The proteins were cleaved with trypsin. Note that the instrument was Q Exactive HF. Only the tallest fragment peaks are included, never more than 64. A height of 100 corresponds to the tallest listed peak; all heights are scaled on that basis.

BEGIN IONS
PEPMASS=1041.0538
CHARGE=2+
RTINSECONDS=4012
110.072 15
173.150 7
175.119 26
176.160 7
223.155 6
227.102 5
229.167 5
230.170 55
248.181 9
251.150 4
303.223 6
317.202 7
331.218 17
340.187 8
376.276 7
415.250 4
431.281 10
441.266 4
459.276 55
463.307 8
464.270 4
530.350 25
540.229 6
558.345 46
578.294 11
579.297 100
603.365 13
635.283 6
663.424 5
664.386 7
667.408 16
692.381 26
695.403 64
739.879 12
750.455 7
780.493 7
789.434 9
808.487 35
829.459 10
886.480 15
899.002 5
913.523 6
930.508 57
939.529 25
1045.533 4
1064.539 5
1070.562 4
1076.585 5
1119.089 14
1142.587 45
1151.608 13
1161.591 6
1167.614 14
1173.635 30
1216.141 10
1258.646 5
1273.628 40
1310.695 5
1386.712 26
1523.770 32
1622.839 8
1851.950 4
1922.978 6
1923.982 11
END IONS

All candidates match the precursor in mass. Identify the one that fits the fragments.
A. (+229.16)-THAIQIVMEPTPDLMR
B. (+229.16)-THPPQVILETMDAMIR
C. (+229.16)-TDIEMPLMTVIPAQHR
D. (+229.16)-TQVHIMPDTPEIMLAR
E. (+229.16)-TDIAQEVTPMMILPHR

D = (+229.16)-TQVHIMPDTPEIMLAR.

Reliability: 99%
What each peak is:
695.403	b4
930.508	y8
459.276	b2
230.170	whole tag
558.345	b3
1142.587	y10
1273.628	y11
808.487	b5
1523.770	y13
1386.712	y12
175.119	y1
530.350	a3
939.529	b6
331.218	b1
667.408	a4
110.072	Imm-H
603.365	y5
1151.608	b8
739.879	b11 2+
829.459	y7
431.281	a2
1622.839	y14
340.187	PEI internal
780.493	a5
303.223	a1
540.229	PDTPE internal
223.155	HI-CO internal
227.102	PE internal
441.266	b2-H2O
1045.533	y9
251.150	HI internal
Looks chimeric with: (+229.16)-SFDIPPPPMDEK(+229.16)HPYYSSISK(+229.16) [z=3] - y1 376.276, y2 463.307, b2 464.270, b3 579.297, y4 663.424, b4 692.381, y5 750.455, b5 789.434, b6 886.480, y6 913.523, y7 1076.585, y8 1173.635, y9 1310.695